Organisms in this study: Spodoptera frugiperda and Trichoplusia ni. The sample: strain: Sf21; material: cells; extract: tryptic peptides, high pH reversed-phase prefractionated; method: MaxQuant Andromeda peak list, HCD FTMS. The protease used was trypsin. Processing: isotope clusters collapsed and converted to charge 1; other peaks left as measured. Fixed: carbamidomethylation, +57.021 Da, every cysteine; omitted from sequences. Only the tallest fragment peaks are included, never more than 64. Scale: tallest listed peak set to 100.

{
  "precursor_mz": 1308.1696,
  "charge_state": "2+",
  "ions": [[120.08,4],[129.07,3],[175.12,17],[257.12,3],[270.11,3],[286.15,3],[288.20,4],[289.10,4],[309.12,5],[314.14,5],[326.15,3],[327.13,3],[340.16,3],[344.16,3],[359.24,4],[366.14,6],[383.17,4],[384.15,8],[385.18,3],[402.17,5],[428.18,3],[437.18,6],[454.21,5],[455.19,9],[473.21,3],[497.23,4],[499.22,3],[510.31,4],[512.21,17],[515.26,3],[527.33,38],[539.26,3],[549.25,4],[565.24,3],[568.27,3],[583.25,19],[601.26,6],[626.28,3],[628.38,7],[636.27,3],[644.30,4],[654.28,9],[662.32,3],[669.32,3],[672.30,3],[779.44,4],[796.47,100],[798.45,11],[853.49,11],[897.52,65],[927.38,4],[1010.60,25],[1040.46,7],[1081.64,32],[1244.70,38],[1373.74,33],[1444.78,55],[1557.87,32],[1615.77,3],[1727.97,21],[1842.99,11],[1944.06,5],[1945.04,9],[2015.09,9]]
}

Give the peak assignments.
175.12 [y1], 288.20 [y2], 359.24 [y3], 527.33 [y5], 628.38 [y6], 796.47 [y8], 897.52 [y9], 1010.60 [y10], 1081.64 [y11], 1244.70 [y12], 1373.74 [y13], 1444.78 [y14], 1557.87 [y15], 779.44 [y15²⁺], 1727.97 [y17], 1842.99 [y18], 1944.06 [y19], 2015.09 [y20], 473.21 [b6], 601.26 [b8], 672.30 [b9], 510.31 [y5-NH3], 270.11 [b3-H2O], 327.13 [b4-H2O], 384.15 [b5-H2O], 455.19 [b6-H2O], 512.21 [b7-H2O], 583.25 [b8-H2O], 654.28 [b9-H2O], 927.38 [b12-H2O], 1040.46 [b13-H2O], 644.30 [a9], 129.07 [internal-AG], 257.12 [internal-AGGA]

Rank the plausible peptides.
ESAGGAGAATDGLLAEYAITPATPAALR 99%

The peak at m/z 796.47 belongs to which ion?
For m/z 796.47, the assignment is y8: the last 8 residues (PATPAALR), charge 1+.